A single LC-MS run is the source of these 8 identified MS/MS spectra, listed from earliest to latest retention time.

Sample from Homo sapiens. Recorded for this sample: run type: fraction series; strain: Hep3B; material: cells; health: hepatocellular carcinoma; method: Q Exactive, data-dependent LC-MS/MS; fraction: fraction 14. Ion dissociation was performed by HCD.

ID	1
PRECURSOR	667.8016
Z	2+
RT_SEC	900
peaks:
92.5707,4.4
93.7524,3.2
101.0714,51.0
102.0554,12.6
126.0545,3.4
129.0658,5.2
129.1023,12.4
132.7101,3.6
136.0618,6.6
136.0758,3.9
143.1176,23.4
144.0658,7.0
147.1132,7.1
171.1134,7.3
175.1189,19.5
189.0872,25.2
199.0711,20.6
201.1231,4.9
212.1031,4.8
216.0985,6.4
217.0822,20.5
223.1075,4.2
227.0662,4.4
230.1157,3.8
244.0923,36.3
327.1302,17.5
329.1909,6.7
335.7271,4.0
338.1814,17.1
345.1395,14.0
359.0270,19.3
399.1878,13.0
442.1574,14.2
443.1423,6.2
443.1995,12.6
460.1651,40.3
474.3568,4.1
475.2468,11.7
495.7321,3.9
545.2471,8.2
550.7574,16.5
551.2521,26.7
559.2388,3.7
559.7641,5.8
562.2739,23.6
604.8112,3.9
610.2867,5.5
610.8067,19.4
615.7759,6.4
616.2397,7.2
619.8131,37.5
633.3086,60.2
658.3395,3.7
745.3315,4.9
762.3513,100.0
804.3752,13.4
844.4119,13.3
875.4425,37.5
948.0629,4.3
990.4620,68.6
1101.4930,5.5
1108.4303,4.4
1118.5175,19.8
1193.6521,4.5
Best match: DTQDIEASHYR
Match probability: 0.99
Molecular formula: C55H83N17O22 | Protein's organism: Homo sapiens | Stretches of unproven order: S8-H9
Explained peaks:
762.3513 → y6
990.4620 → y8
633.3086 → y5
101.0714 → Imm-Q
460.1651 → b4
875.4425 → y7
244.0923 → internal QD
551.2521 → y9-NH3 2+
189.0872 → a2
562.2739 → y4
199.0711 → b2-H2O
217.0822 → b2
1118.5175 → y9
175.1189 → y1
327.1302 → b3-H2O
338.1814 → y2
550.7574 → y9-H2O 2+
442.1574 → b4-H2O
345.1395 → b3
102.0554 → Imm-E
545.2471 → y4-NH3
216.0985 → internal QD-CO
443.1423 → b4-NH3
559.7641 → y9 2+
1101.4930 → y9-NH3
610.2867 → y10 2+
745.3315 → y6-NH3
136.0758 → Imm-Y
495.7321 → y8 2+

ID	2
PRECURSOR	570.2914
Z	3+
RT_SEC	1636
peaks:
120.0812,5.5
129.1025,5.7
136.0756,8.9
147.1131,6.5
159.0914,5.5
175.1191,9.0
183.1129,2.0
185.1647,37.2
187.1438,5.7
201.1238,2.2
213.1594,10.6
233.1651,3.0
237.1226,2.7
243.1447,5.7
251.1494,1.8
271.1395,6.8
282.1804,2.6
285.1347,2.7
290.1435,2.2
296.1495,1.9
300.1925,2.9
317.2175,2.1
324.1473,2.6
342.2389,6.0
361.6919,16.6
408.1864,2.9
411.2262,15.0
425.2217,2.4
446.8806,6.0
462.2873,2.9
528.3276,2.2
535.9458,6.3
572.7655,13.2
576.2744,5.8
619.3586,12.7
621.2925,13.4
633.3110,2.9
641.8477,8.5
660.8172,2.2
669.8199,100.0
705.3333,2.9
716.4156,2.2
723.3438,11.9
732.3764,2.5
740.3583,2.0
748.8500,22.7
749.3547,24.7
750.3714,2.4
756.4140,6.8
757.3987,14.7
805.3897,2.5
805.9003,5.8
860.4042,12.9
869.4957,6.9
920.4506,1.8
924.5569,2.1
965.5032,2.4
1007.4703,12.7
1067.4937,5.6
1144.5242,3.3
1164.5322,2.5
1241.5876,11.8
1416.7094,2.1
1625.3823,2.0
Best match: VLSAPPHFHFGQTN(deam)R
Match probability: 0.90
Lower-ranked matches: VLSAPPHFHFGQ(deam)TNR 0.05
Molecular formula: C78H113N23O21 | Protein's organism: Homo sapiens | Stretches of unproven order: G11-T13
Explained peaks, taking the likeliest candidate:
669.8199 → y11 2+
185.1647 → a2
749.3547 → y13 2+ iso1
748.8500 → y13 2+
621.2925 → y10 2+
572.7655 → y9 2+
860.4042 → y7
1007.4703 → y8
723.3438 → y6
1241.5876 → y10
213.1594 → b2
175.1191 → y1
576.2744 → y5
120.0812 → Imm-F
1144.5242 → y9
705.3333 → y12 2+
300.1925 → b3
285.1347 → internal HF
282.1804 → b3-H2O
805.3897 → y14 2+
660.8172 → y11-H2O 2+
290.1435 → y2
201.1238 → internal LS
183.1129 → internal LS-H2O

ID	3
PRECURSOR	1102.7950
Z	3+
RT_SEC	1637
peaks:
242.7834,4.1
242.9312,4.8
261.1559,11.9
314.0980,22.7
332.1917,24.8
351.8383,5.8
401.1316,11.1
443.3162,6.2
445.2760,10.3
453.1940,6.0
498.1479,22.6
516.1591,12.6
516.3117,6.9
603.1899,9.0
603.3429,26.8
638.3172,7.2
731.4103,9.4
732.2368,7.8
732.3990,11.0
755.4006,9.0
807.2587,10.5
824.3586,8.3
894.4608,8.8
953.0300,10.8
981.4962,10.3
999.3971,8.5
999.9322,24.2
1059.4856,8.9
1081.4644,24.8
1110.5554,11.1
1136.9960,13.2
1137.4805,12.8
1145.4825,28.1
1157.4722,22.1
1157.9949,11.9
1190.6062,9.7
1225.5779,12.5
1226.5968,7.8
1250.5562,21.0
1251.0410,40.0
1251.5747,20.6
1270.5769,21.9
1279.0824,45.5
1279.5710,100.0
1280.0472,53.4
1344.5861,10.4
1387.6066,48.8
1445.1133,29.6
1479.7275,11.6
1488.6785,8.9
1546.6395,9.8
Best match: ESDSDSEGPIQYRDEEDEDESYQSALANK
Match probability: 0.99
Molecular formula: C134H200N36O62 | Protein's organism: Homo sapiens | Stretches of unproven order: E1-E7, P9-I10, R13-E18, N28-K29
Explained peaks:
1279.0824 → y22 2+
1145.4825 → y19 2+
603.3429 → y6
332.1917 → y3
1081.4644 → y18 2+
999.9322 → y17 2+
314.0980 → b3-H2O
1270.5769 → y22-NH3 2+
1250.5562 → y21 2+
1136.9960 → y19-NH3 2+
516.1591 → b5-H2O
1225.5779 → y11
261.1559 → y2
1110.5554 → y10
401.1316 → b4-H2O
807.2587 → b8
445.2760 → y4
981.4962 → y9
731.4103 → y7
603.1899 → b6-H2O
894.4608 → y8
999.3971 → b10-H2O
732.2368 → b7-H2O
516.3117 → y5

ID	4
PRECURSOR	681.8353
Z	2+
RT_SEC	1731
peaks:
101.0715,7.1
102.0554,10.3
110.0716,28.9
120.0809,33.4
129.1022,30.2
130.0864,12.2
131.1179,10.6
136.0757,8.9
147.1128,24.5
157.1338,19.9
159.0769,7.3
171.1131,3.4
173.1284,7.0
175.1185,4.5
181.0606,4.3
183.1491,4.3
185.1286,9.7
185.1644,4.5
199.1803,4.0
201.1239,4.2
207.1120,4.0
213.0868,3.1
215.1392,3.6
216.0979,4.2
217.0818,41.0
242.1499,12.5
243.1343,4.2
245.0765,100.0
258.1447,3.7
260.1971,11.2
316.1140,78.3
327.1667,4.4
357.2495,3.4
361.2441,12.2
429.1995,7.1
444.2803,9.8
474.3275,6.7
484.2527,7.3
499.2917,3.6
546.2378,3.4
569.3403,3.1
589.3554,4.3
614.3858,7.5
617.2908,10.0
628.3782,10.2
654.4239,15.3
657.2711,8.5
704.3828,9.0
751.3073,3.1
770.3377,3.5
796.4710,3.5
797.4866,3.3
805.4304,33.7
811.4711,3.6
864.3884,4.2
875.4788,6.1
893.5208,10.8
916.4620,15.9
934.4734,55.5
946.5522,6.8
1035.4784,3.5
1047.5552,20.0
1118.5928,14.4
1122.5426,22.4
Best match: DEAIETDDLTIK
Match probability: 0.99
Molecular formula: C57H95N13O25 | Protein's organism: Homo sapiens | Stretches of unproven order: D1-E2
Explained peaks:
245.0765 → b2
316.1140 → b3
934.4734 → y8
217.0818 → a2
805.4304 → y7
129.1022 → y1-H2O
147.1128 → y1
1047.5552 → y9
157.1338 → internal AI-CO
916.4620 → y8-H2O
1118.5928 → y10
130.0864 → y1-NH3
361.2441 → y3
260.1971 → y2
102.0554 → Imm-E
185.1286 → internal AI
704.3828 → y6
429.1995 → b4
474.3275 → y4
589.3554 → y5
243.1343 → internal IE
215.1392 → internal LT

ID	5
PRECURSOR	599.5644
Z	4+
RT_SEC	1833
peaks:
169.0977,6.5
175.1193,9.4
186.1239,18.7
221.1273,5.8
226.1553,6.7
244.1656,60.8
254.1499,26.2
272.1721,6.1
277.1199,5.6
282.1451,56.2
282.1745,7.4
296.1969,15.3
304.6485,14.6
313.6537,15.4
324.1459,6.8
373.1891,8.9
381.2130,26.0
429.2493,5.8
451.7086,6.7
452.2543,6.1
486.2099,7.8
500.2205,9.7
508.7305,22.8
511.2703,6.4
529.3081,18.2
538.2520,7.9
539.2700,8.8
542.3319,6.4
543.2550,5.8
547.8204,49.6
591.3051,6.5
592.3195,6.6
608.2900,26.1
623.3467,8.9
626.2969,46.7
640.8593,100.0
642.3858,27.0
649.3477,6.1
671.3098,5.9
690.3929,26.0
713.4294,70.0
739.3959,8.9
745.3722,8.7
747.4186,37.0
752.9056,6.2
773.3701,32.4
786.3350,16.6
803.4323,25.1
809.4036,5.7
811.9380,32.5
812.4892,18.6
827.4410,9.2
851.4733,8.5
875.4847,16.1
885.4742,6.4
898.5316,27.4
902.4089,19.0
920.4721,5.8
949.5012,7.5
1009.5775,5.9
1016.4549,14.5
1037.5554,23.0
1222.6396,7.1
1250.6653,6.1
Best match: RHSSASFENVWLRPGELGGAPK
Match probability: 0.90
Molecular formula: C106H163N33O31 | Protein's organism: Homo sapiens | Stretches of unproven order: R1-A5, L12-E16, G18-A20, P21-K22
Explained peaks:
640.8593 → y12 2+
244.1656 → y2
547.8204 → y11 2+
626.2969 → b6
747.4186 → y14 2+
811.9380 → y15 2+
773.3701 → b7
608.2900 → b6-H2O
690.3929 → y13 2+
803.4323 → y15-NH3 2+
508.7305 → b9 2+
902.4089 → b8
313.6537 → b6 2+
304.6485 → b6-H2O 2+
1016.4549 → b9
500.2205 → b9-NH3 2+
539.2700 → b5
745.3722 → a7
226.1553 → y2-H2O
451.7086 → b8 2+
169.0977 → internal AP
511.2703 → a5
885.4742 → y16 2+
542.3319 → y6
920.4721 → y17-NH3 2+
429.2493 → y5
277.1199 → internal FE

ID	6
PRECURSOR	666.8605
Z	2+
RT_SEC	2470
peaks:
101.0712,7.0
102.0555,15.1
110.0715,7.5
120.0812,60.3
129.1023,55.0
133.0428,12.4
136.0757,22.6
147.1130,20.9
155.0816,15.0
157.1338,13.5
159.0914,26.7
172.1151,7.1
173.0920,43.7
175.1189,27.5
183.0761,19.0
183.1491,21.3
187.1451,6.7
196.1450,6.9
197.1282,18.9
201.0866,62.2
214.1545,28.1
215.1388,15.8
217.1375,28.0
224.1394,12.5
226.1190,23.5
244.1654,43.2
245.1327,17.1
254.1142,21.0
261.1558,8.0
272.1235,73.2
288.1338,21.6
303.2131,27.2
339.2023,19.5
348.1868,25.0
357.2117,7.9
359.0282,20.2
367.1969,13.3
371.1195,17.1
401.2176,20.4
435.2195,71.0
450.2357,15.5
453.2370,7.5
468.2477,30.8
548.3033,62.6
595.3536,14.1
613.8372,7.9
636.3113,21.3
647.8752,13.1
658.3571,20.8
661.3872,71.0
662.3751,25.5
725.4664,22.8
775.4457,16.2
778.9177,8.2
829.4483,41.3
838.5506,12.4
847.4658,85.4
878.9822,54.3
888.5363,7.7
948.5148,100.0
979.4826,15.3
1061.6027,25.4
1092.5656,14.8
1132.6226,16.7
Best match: EAALTWILSSNK
Match probability: 0.99
Molecular formula: C60H97N15O19 | Protein's organism: Homo sapiens | Stretches of unproven order: E1-A2
Explained peaks:
948.5148 → y8
847.4658 → y7
272.1235 → b3
661.3872 → y6
435.2195 → y4
548.3033 → y5
201.0866 → b2
129.1023 → y1-H2O
173.0920 → a2
829.4483 → y7-H2O
468.2477 → b5-H2O
159.0914 → Imm-W
1061.6027 → y9
348.1868 → y3
288.1338 → internal TW
254.1142 → b3-H2O
147.1130 → y1
401.2176 → internal LTW
183.0761 → b2-H2O
197.1282 → internal LT-H2O
215.1388 → internal LT
102.0555 → a1
367.1969 → b4-H2O
261.1558 → y2
357.2117 → internal AALT
187.1451 → internal LT-CO

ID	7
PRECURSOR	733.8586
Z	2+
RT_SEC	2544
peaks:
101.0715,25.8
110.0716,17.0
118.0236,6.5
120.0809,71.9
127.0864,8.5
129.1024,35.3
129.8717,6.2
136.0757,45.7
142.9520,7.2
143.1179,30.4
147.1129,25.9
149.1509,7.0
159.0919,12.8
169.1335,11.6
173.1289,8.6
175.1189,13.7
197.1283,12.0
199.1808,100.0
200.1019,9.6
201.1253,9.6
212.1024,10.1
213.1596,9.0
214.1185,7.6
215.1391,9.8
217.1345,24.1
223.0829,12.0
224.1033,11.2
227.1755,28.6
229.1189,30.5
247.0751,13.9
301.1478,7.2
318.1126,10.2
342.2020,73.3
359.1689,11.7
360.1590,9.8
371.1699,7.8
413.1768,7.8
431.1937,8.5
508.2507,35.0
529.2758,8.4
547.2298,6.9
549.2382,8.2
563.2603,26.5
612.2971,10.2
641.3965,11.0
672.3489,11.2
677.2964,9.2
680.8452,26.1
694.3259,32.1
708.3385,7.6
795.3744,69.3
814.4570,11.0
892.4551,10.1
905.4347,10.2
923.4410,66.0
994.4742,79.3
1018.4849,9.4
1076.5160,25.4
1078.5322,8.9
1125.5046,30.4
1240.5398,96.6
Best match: LLDMAQTWGEFR
Match probability: 0.99
Molecular formula: C66H99N17O19S | Protein's organism: Homo sapiens | Stretches of unproven order: G9-F11
Explained peaks:
199.1808 → a2
1240.5398 → y10
994.4742 → y8
342.2020 → b3
120.0809 → Imm-F
795.3744 → y6
923.4410 → y7
508.2507 → y4
694.3259 → y5
229.1189 → internal LD
1125.5046 → y9
227.1755 → b2
563.2603 → y9 2+
101.0715 → Imm-Q
247.0751 → internal DM
175.1189 → y1
159.0919 → Imm-W
318.1126 → internal DMA
360.1590 → internal LDM
201.1253 → internal LD-CO
200.1019 → internal AQ
677.2964 → y5-NH3
431.1937 → internal LDMA
301.1478 → internal AQT

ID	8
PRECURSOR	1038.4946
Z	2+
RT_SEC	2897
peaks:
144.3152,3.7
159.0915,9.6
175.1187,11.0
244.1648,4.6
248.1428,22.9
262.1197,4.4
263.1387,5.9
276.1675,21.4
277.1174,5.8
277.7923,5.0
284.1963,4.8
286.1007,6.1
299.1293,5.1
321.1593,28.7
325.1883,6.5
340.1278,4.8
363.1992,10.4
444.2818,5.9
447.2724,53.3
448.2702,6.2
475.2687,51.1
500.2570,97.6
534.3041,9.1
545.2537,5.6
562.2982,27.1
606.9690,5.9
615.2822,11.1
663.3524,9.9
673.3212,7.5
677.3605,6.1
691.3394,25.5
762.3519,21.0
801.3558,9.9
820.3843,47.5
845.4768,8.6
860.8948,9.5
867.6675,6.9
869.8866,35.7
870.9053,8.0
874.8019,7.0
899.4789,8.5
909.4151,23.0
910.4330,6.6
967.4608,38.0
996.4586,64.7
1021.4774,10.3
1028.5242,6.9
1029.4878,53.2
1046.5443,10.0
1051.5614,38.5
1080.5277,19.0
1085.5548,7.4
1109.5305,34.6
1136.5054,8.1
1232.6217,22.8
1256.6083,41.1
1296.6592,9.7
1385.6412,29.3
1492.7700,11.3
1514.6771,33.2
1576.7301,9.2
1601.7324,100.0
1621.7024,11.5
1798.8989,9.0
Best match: (pyro)-QILHSEEFLSFFDHSTR
Match probability: 0.99
Molecular formula: C95H134N24O29 | Protein's organism: Homo sapiens | Stretches of unproven order: Q1-L3
Explained peaks:
1601.7324 → y13
500.2570 → y4
996.4586 → y8
447.2724 → a4
1029.4878 → precursor-H2O 2+
475.2687 → b4
820.3843 → b7
1256.6083 → y10
967.4608 → b8
869.8866 → y14 2+
1109.5305 → y9
1514.6771 → y12
1385.6412 → y11
562.2982 → b5
691.3394 → b6
909.4151 → y7
276.1675 → y2
762.3519 → y6
1080.5277 → b9
615.2822 → y5
175.1187 → y1
363.1992 → y3
801.3558 → y13 2+
860.8948 → y14-H2O 2+
1576.7301 → b13
534.3041 → a5
673.3212 → b6-H2O
277.1174 → internal EF